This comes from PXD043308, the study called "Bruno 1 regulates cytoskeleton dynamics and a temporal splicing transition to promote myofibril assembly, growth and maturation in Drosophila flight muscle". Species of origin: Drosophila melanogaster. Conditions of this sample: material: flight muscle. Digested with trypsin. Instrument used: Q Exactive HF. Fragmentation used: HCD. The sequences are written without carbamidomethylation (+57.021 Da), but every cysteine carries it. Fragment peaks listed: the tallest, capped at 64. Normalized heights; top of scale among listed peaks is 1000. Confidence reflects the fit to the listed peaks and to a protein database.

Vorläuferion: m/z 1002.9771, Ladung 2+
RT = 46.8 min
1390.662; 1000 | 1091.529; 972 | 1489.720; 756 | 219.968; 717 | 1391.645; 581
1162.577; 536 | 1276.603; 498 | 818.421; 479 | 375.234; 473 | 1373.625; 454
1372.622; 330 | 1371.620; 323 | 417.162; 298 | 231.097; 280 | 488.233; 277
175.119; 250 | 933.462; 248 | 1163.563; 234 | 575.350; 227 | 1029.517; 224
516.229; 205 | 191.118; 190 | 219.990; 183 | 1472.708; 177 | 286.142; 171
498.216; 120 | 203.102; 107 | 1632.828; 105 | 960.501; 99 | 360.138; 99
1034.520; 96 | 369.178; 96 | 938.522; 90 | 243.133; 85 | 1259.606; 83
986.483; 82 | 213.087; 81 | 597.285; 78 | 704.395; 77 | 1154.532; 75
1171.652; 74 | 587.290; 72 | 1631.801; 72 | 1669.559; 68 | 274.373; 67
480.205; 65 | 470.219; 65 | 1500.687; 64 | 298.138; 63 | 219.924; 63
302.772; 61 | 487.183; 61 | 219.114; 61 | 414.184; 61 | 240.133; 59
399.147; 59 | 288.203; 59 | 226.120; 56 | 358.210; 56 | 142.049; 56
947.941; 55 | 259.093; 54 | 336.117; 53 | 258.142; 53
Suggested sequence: TEEGVVNNAGTDNESISIR
Estimated confidence: 0.99
PTMs: none; Calculated monoisotopic mass: 2003.9396 Da; Precursor error: +0.0 ppm; Protein: Adult cuticle protein 65Aa (Acp65Aa, P91941); Organism: Drosophila melanogaster; Neutral mass: 2003.940 Da; Order not shown by the fragments: T1-E2, D12-N13, S15-I16
Peak assignments: 175.119 [y1], 203.102 [a2], 213.087 [b2-H2O], 231.097 [b2], 259.093 [internal EE], 286.142 [internal EGV], 288.203 [y2], 358.210 [y3-NH3], 360.138 [b3], 375.234 [y3], 399.147 [b4-H2O], 417.162 [b4], 488.233 [a5], 498.216 [b5-H2O], 516.229 [b5], 575.350 [y5], 597.285 [b6-H2O], 704.395 [y6], 933.462 [y8], 1034.520 [y9], 1091.529 [y10], 1162.577 [y11], 1276.603 [y12], 1373.625 [y13-NH3], 1390.662 [y13], 1472.708 [y14-NH3], 1489.720 [y14]